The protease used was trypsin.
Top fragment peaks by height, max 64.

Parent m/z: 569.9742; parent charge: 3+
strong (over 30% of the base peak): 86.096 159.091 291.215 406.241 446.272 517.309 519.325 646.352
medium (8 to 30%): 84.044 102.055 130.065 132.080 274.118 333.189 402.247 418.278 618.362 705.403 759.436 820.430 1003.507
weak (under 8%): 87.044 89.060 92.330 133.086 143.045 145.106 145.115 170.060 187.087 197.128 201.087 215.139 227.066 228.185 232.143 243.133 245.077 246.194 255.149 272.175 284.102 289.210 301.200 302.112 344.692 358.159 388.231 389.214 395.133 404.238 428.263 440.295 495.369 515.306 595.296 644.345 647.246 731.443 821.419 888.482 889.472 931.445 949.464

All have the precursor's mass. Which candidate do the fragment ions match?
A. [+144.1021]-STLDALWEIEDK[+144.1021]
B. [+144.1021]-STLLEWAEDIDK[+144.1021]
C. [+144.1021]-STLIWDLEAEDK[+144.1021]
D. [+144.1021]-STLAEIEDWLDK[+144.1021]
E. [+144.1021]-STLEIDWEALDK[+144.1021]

D fits best. b and y ions with a match: 6 for A, 6 for B, 5 for C, 14 for D and 6 for E.

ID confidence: 0.99
Interpreted peaks:
* 159.091 = immonium W
* 291.215 = y1
* 646.352 = b5
* 86.096 = immonium L/I
* 406.241 = y2
* 519.325 = y3
* 517.309 = b4
* 446.272 = b3
* 102.055 = immonium E
* 1003.507 = b8
* 705.403 = y4
* 759.436 = b6
* 333.189 = b2
* 274.118 = internal DW-CO
* 418.278 = a3
* 84.044 = immonium E-H2O
* 820.430 = y5
* 243.133 = internal EI
* 245.077 = internal ED
* 302.112 = internal DW
* 232.143 = b1
* 344.692 = y4-NH3++
* 888.482 = b7
* 428.263 = b3-H2O
* 227.066 = internal ED-H2O
* 215.139 = internal TL
* 197.128 = internal TL-H2O
* 358.159 = internal IED
* 949.464 = y6
* 201.087 = internal AE
* 388.231 = y2-H2O
* 731.443 = a6
* 389.214 = y2-NH3